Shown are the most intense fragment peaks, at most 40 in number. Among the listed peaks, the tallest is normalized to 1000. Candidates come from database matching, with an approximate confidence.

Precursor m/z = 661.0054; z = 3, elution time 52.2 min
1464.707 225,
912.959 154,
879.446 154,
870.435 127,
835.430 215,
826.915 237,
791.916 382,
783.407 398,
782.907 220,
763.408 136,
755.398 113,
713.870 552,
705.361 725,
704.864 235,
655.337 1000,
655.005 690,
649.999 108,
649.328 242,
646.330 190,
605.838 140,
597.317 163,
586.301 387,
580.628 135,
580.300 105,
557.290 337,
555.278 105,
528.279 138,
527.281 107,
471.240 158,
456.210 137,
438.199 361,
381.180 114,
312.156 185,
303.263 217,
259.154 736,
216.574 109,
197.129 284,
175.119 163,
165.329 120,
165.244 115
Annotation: prec-H2O+++ isotope (655.337); y(3)++ (259.154); y(11)-NH3++ (705.361); prec-H2O+++ (655.005); y(11)++ (713.870); y(13)-NH3++ (783.407); y(15)+++ (586.301); y(13)++ (791.916); b(5)-H2O (438.199); y(14)+++ (557.290); a(2) (197.129); y(14)-NH3++ (826.915); y(11)-H2O++ (704.864); b(14) (1464.707); y(13)-H2O++ (782.907); y(14)++ (835.430); b(3) (312.156); y(1) (175.119); y(9)-NH3++ (597.317); y(7)++ (471.240); y(9)++ (605.838); b(5) (456.210); y(12)++ (763.408); y(15)-NH3++ (870.435); b(4)-H2O (381.180); a(6) (527.281); b(6) (555.278); b(11)-H2O++ (580.300)
Rank 1: (pyro)-QLSSGVSEIRHTADRWR
How sure: confident
PTMs: cyclisation to pyroglutamate on the N-terminus
Calculated monoisotopic mass: 1979.9926 Da
Precursor error: +0.9 ppm
Bond coverage: 9 of 16
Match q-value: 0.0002
From protein: Heat shock protein beta-1 (HSPB1, P04792)
Measured neutral mass: 1979.994 Da
Order not fixed by the main ion series: Q1-L2, S7-E8, I9-R10, H11-D14, R15-W16

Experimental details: The sample was prepared from Homo sapiens. The protein sample was treated with trypsin for digestion. Instrument and fragmentation method: Q Exactive HF, HCD.